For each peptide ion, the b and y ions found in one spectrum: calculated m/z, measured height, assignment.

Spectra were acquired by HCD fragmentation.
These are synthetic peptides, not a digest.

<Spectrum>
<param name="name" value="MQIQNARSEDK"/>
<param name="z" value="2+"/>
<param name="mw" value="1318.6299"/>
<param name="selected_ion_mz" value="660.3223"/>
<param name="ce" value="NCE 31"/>
<x>147.1128 260.1064 262.1397 353.1799 373.1904 474.2307 478.2144 501.2490 530.7727 587.2695 594.8020 634.3155 686.3290 705.3526 819.3955 842.4301 929.4622 947.4541 1058.5048 1060.5382 1173.5317 1188.5967</x>
<i>14 100 23 1 17 4 4 3 30 1 13 10 2 10 37 5 9 61 19 75 13 5</i>
<annotation>"y1" "b2" "y2" "y6++" "b3" "y8++" "y4" "b4" "y9++" "b10++" "y10++" "y5" "b6" "y6" "y7" "b7" "b8" "y8" "b9" "y9" "b10" "y10"</annotation>
</Spectrum>

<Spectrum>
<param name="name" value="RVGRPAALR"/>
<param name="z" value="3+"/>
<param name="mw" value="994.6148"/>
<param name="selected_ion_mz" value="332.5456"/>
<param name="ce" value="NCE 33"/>
<x>175.1190 235.1533 256.1768 264.1686 288.2030 313.1983 319.1983 342.2192 354.7168 359.2401 370.7299 411.2589 420.2641 430.2773 469.2994 527.3300</x>
<i>100 25 13 19 19 52 7 9 31 39 27 10 65 51 5 88</i>
<annotation>"y1" "b4++" "b2" "y5++" "y2" "b3" "b6++" "y6++" "b7++" "y3" "y7++" "b8++" "y8++" "y4" "b4" "y5"</annotation>
</Spectrum>

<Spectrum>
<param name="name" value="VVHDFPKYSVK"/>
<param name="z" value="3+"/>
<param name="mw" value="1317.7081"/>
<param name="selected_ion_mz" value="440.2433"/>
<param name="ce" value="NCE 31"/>
<x>147.1128 199.1441 246.1812 312.6894 333.2133 336.2030 361.2158 434.7500 451.2299 492.2635 496.2766 537.2744 560.7929 598.2984 610.3271 624.3715 695.3511 721.4243 823.4461 868.4927 983.5197</x>
<i>21 9 6 1 10 6 8 5 8 6 19 2 100 10 21 7 1 21 1 19 23</i>
<annotation>"y1" "b2" "y2" "y5++" "y3" "b3" "y6++" "y7++" "b4" "y8++" "y4" "b9++" "y9++" "b5" "y10++" "y5" "b6" "y6" "b7" "y7" "y8"</annotation>
</Spectrum>